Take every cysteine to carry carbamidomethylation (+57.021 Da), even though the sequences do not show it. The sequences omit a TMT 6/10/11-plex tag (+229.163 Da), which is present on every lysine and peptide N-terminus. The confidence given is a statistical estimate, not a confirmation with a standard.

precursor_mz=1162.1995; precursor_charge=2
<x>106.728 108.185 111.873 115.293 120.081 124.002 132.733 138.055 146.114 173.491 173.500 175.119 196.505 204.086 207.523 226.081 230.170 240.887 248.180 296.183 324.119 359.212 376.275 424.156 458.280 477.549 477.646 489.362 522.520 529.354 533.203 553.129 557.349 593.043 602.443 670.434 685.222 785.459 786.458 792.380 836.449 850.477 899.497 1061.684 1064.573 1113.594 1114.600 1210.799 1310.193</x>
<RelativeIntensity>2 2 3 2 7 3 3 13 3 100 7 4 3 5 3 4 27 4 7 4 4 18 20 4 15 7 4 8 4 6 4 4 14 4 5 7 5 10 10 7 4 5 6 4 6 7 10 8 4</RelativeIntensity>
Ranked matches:
1. EVVLDNVDPAVLDLIIK | 99%
Modified residues: only the fixed ones
Formula: C101[13C]8H185N21[15N]2O31
Error: +1.2 ppm
Bonds covered: 10 of 16
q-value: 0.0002
Measured neutral mass: 2322.384 Da
Ions assigned:
| m/z | ion |
|---|---|
| 376.275 | y1 |
| 489.362 | y2 |
| 602.443 | y3 |
| 1210.799 | y9 |
| 359.212 | b1 |
| 458.280 | b2 |
| 557.349 | b3 |
| 670.434 | b4 |
| 785.459 | b5 |
| 899.497 | b6 |
| 1113.594 | b8 |
| 529.354 | a3 |
| 230.170 | cleaved tag |
| 1114.600 | b8 iso1 |

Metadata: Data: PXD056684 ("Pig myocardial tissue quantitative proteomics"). The sample is from Sus scrofa domesticus. The sample: strain: Large White; material: myocardial tissue. Peptides were generated by digestion with trypsin. Fragment spectra were generated by HCD and measured on Orbitrap Fusion.